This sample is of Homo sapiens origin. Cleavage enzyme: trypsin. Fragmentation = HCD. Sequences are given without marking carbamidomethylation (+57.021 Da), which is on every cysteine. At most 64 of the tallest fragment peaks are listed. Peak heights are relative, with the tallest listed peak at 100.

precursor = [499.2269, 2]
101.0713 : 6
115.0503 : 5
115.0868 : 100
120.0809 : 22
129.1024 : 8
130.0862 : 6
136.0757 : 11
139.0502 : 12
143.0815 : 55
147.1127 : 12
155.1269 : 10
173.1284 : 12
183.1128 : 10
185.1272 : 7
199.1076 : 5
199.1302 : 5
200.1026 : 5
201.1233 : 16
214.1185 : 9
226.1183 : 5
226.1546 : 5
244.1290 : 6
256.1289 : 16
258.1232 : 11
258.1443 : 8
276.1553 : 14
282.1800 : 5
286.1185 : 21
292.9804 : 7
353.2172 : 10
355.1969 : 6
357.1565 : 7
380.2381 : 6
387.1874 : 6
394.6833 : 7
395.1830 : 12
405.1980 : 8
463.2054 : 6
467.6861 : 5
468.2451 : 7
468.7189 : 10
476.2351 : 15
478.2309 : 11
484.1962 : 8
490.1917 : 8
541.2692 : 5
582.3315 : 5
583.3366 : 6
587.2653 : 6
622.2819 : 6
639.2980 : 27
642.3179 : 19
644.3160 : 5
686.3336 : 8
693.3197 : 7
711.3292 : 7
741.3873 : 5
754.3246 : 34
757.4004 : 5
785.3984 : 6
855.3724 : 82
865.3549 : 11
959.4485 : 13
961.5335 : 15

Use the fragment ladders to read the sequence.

The precursor m/z of 499.2269 at charge 2+ translates to a neutral mass of 996.439 Da.

In the y series, reading runs from the C-terminus and begins at water plus a proton (19.018):
y1 147.1127: +128.0949 = K
y2 276.1553: +129.0426 = E
y3 405.1980: +129.0427 = E
y4 476.2351: +71.0371 = A
y5 639.2980: +163.0629 = Y
y6 754.3246: +115.0266 = D
y7 855.3724: +101.0478 = T
Spacing between the final y ion and MH+: 142.07 = maybe A + A

We read the b series from the N-terminus, starting from a proton (1.007):
b? 143.0815: +142.0742 = maybe A + A
b? 244.1290: +101.0475 = T

So far the sequence reads [142.0742]TDYAEEK, with masses in place of the unread parts.

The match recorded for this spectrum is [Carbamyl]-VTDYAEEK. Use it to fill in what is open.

The gap of 142.0742 is [Carbamyl]-V, calculated 142.074.
Its calculated mass is 996.440 Da, and the precursor gives 996.439.

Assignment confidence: 99%
Ions assigned: 115.09 = a1, 855.37 = y7, 143.08 = b1, 754.32 = y6, 639.30 = y5, 476.24 = y4, 276.16 = y2, 147.11 = y1, 136.08 = imm Y, 258.14 = y2-H2O, 405.20 = y3, 129.10 = y1-H2O, 244.13 = b2, 387.19 = y3-H2O, 130.09 = y1-NH3, 226.12 = b2-H2O